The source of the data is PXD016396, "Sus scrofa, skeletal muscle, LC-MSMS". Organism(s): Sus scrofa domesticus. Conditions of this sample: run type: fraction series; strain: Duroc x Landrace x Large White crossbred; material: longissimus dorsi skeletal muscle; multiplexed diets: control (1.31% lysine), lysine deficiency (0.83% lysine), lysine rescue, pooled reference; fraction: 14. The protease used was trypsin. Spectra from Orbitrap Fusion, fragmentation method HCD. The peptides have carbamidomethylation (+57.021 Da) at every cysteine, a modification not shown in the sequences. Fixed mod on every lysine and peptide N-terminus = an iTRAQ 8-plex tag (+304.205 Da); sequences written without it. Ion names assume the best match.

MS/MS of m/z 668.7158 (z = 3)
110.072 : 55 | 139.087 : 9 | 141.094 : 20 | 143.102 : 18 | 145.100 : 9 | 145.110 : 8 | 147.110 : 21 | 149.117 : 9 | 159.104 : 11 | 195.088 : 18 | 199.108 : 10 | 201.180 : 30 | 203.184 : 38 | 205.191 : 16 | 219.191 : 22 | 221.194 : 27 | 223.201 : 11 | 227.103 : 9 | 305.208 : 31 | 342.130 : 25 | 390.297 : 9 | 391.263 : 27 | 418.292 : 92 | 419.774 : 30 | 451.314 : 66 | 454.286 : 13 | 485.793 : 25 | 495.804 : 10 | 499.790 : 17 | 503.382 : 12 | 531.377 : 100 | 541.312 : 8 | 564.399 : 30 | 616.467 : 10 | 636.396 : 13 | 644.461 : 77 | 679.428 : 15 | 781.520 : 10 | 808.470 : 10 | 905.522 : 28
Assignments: [(451.314, "y1 +K"), (564.399, "y2 +I"), (679.428, "y3 +D"), (808.470, "y4 +E"), (905.522, "y5 +P"), (418.292, "b1 +L"), (531.377, "b2 +I"), (644.461, "b3 +I"), (781.520, "b4 +H"), (391.263, "b4++"), (419.774, "b5++ +G"), (499.790, "b6++ +C"), (541.312, "b7-H2O++"), (390.297, "a1"), (503.382, "a2"), (616.467, "a3"), (195.088, "int. HG"), (199.108, "int. TP"), (227.103, "int. PE"), (342.130, "int. PED"), (110.072, "imm. H")]
Sequences that fit:
1. LIIHGCTPEDIK (prob. 0.99)
Mods: only the fixed ones | Elemental formula: C75[13C]14H150N22[15N]2O25S | Precursor mass error: -4.0 ppm | Backbone bonds with an ion: 11 of 11 | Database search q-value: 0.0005 | Stretches of unproven order: none